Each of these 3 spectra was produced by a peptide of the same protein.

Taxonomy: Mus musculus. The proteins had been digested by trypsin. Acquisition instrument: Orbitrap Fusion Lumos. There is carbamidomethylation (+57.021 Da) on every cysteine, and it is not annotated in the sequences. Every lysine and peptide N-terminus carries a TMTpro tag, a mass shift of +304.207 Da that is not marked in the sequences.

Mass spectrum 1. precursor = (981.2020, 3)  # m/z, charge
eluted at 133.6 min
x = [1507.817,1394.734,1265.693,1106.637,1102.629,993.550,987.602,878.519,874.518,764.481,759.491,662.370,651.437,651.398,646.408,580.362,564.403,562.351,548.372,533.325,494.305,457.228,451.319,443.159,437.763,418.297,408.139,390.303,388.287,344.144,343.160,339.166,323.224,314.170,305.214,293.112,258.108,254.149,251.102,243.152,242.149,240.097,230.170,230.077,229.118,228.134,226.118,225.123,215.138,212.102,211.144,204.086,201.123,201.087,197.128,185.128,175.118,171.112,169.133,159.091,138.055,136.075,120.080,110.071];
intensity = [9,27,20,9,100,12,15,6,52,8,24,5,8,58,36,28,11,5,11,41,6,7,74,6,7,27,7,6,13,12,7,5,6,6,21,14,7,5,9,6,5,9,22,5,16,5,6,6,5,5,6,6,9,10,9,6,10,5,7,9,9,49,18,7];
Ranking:
* LN(deam)LLDLDYELAEQLDNIAEK, 0.99
Ions assigned: 451.319 = y1 +K | 580.362 = y2 +E | 651.398 = y3 +A | 764.481 = y4 +I | 878.519 = y5 +N | 993.550 = y6 +D | 1106.637 = y7 +L | 418.297 = b1 +L | 533.325 = b2 +N(deam) | 646.408 = b3 +L | 759.491 = b4 +L | 874.518 = b5 +D | 987.602 = b6 +L | 1102.629 = b7 +D | 1265.693 = b8 +Y | 1394.734 = b9 +E | 1507.817 = b10 +L | 562.351 = y2-H2O | 390.303 = a1 | 185.128 = int LA | 201.087 = int AE | 201.123 = int N(deam)L-CO | 228.134 = int NI | 229.118 = int N(deam)L | 230.077 = int DN | 240.097 = int EQ-H2O | 242.149 = int QL | 258.108 = int EQ | 293.112 = int YE | 314.170 = int ELA | 343.160 = int LDN | 344.144 = int DLD | 408.139 = int DYE | 457.228 = int N(deam)LLD | 136.075 = imm(Y) | 305.214 = cleaved tag

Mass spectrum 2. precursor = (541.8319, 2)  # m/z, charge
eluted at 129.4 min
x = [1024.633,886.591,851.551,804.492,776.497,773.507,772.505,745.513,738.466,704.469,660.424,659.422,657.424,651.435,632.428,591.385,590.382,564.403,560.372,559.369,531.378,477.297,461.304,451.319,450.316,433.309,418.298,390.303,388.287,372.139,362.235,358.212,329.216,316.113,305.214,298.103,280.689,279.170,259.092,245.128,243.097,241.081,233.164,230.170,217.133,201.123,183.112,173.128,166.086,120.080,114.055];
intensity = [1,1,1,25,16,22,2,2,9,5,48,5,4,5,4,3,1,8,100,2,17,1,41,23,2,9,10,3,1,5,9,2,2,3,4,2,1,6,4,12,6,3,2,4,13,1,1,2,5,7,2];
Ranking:
* GVVPFIF, 0.99
Ions assigned: 166.086 = y1 +F | 279.170 = y2 +I | 362.235 = b1 +G | 461.304 = b2 +V | 560.372 = b3 +V | 657.424 = b4 +P | 804.492 = b5 +F | 433.309 = a2 | 776.497 = a5 | 217.133 = int PF-CO | 245.128 = int PF | 358.212 = int PFI | 120.080 = imm(F) | 305.214 = cleaved tag

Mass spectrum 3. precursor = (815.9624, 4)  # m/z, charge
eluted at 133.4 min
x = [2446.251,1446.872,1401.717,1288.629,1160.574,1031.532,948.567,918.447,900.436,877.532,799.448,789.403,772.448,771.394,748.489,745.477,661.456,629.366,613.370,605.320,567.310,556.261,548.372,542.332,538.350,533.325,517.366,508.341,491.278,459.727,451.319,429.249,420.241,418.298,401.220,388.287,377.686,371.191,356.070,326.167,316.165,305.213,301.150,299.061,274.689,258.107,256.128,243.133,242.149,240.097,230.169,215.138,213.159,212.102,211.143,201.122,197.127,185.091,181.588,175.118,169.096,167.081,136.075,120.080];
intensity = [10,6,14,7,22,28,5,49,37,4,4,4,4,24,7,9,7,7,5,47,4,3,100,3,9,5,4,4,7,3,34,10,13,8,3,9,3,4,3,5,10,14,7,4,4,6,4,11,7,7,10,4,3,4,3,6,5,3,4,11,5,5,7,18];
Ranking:
* N(deam)ANPSELEQIVLSPAFILAAESLPK, 0.99
Ions assigned: 451.319 = y1 +K | 548.372 = y2 +P | 274.689 = y2^2 | 661.456 = y3 +L | 748.489 = y4 +S | 877.532 = y5 +E | 948.567 = y6 +A | 420.241 = b1 +N(deam) | 491.278 = b2 +A | 605.320 = b3 +N | 789.403 = b5 +PS | 918.447 = b6 +E | 1031.532 = b7 +L | 1160.574 = b8 +E | 1288.629 = b9 +Q | 1401.717 = b10 +I | 772.448 = y12-NH3^2 | 771.394 = b5-H2O | 900.436 = b6-H2O | 167.081 = int PS-H2O | 169.096 = int PA | 185.091 = int PS | 201.122 = int LS | 211.143 = int LP | 212.102 = int NP | 213.159 = int IV | 215.138 = int EL-CO | 240.097 = int EQ-H2O | 242.149 = int QI | 243.133 = int EL | 256.128 = int SPA | 258.107 = int EQ | 316.165 = int PAF | 371.191 = int LEQ | 429.249 = int PAFI | 542.332 = int PAFIL | 556.261 = int PSELE | 613.370 = int PAFILA | 120.080 = imm(F) | 305.213 = cleaved tag

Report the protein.
Collagen alpha-3(VI) chain (Col6a3, E9PWQ3).